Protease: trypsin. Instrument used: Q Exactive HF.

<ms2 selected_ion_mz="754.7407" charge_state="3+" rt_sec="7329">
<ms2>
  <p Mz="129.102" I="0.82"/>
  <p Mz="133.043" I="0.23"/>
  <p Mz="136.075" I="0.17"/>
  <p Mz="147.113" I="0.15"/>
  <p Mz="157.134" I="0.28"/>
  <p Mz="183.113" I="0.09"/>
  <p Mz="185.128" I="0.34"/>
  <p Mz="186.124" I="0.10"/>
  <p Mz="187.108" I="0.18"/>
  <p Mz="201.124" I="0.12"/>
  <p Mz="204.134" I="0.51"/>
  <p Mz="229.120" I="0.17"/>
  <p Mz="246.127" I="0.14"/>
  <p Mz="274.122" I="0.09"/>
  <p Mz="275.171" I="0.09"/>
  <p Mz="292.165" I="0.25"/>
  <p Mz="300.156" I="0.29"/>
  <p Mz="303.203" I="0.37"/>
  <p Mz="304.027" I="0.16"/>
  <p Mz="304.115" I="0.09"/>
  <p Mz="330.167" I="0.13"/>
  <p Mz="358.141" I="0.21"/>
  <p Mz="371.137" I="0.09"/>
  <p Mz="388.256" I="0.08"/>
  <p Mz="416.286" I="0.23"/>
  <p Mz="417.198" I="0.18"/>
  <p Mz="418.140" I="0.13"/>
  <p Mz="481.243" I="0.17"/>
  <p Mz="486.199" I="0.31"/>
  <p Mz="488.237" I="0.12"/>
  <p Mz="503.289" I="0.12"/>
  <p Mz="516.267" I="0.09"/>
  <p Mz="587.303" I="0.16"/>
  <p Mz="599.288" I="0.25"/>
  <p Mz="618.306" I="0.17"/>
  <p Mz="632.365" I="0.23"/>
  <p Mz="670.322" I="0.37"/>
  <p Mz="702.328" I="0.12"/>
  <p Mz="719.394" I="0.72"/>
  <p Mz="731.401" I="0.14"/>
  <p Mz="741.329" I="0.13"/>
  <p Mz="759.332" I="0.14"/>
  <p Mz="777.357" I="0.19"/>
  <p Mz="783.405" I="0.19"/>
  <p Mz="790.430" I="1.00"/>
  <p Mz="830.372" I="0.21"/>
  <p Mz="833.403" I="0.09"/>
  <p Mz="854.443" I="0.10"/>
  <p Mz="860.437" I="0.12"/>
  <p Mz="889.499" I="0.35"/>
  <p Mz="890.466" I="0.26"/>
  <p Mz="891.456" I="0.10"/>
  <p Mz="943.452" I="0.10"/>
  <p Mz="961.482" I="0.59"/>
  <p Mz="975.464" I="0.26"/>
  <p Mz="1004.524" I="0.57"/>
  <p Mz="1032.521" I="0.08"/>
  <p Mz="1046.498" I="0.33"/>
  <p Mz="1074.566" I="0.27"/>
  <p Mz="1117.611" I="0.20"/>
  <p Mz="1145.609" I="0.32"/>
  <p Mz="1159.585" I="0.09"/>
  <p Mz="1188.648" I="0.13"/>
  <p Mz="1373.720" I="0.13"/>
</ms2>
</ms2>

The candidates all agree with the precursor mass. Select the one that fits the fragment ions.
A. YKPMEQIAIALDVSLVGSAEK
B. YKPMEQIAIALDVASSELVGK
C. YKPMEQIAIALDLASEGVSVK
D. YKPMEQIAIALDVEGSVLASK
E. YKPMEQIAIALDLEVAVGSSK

B fits best.

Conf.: near certain, 99%
Labelled peaks:
- 147.113: y1
- 204.134: y2
- 303.203: y3
- 416.286: y4
- 632.365: y6
- 719.394: y7
- 790.430: y8
- 889.499: y9
- 1004.524: y10
- 1117.611: y11
- 1188.648: y12
- 292.165: b2
- 777.357: b6
- 961.482: b8
- 481.243: b8^2
- 1074.566: b9
- 1145.609: b10
- 1373.720: b12
- 129.102: y1-18
- 186.124: y2-18
- 187.108: y2-17
- 157.134: int. IA-28
- 185.128: int. IA
- 201.124: int. LD-28
- 229.120: int. LD
- 300.156: int. ALD
- 304.115: int. SSE
- 330.167: int. SEL
- 358.141: int. PME
- 417.198: int. SSEL
- 486.199: int. PMEQ
- 599.288: int. PMEQI
- 670.322: int. PMEQIA
- 136.075: Y immonium